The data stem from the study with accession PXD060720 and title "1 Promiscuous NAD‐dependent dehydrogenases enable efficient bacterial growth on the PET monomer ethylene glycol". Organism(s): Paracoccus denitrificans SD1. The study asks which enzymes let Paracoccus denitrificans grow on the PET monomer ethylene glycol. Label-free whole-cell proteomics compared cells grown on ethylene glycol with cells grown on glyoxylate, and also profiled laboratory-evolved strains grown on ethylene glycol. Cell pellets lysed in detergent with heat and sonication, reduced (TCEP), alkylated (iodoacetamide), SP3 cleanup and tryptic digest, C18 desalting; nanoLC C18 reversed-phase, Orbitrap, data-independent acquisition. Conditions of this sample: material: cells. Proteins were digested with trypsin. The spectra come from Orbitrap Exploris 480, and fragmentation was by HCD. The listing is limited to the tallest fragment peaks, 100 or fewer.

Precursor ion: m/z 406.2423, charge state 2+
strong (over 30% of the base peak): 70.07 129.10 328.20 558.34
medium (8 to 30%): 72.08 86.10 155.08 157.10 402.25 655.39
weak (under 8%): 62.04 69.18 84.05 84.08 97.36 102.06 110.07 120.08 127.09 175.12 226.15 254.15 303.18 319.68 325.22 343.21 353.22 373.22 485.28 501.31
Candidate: GVPGVVQR
Chance of being right: 0.99
Other candidates: none close
PTMs: none
Elemental formula: C35H62N12O10
Matched intensity: 91%
Bonds covered: 6 of 7
Protein: Helicase HerA-like C-terminal domain-containing protein (Pden_1380, A1B1T7)
Stretches of unproven order: G1-V2
Explained peaks: 175.12 (y1); 303.18 (y2); 402.25 (y3); 501.31 (y4); 558.34 (y5); 655.39 (y6); 328.20 (y6++); 157.10 (b2); 254.15 (b3); 319.68 (y6-NH3++); 129.10 (a2); 226.15 (a3); 127.09 (int. PG-CO); 155.08 (int. PG); 353.22 (int. VPGV); 70.07 (immonium P); 72.08 (immonium V); 84.05 (immonium Q-NH3)